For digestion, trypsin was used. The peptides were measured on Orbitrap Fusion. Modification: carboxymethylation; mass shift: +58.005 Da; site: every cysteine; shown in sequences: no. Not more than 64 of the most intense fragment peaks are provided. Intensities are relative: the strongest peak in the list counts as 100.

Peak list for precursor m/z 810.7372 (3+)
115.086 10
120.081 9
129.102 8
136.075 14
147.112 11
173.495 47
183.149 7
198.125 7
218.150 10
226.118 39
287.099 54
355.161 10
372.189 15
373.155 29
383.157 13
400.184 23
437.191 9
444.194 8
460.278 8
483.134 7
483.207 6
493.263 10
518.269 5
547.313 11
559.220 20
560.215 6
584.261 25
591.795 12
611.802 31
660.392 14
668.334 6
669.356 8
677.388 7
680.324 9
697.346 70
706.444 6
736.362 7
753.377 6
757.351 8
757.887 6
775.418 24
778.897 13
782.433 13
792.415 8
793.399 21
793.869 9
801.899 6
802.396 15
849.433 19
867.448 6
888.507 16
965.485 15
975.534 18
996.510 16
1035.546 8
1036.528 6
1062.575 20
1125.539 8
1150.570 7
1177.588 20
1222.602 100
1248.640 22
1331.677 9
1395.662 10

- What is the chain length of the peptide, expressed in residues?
  Its length is 22 residues.

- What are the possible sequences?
  - NGQHFIIPQM(+15.99)ADSSLDLSELAK - 99%

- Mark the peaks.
  147.112 y1, 218.150 y2, 460.278 y4, 547.313 y5, 660.392 y6, 775.418 y7, 888.507 y8, 975.534 y9, 1062.575 y10, 1177.588 y11, 1248.640 y12, 1395.662 y13, 867.448 y16²⁺, 437.191 b4, 584.261 b5, 697.346 b6, 1035.546 b9, 518.269 b9²⁺, 591.795 b10²⁺, 129.102 y1-H2O, 1331.677 y13-CH4SO, 801.899 y15-H2O²⁺, 680.324 b6-NH3, 792.415 b7-H2O, 793.399 b7-NH3, 373.155 internal PQM(+15.99), 444.194 internal PQM(+15.99)A, 559.220 internal PQM(+15.99)AD, 120.081 imm(F)

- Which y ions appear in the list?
  y1, y2, y4, y5, y6, y7, y8, y9, y10, y11, y12, y13 and y16.

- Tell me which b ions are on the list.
  b4, b5, b6, b9 and b10.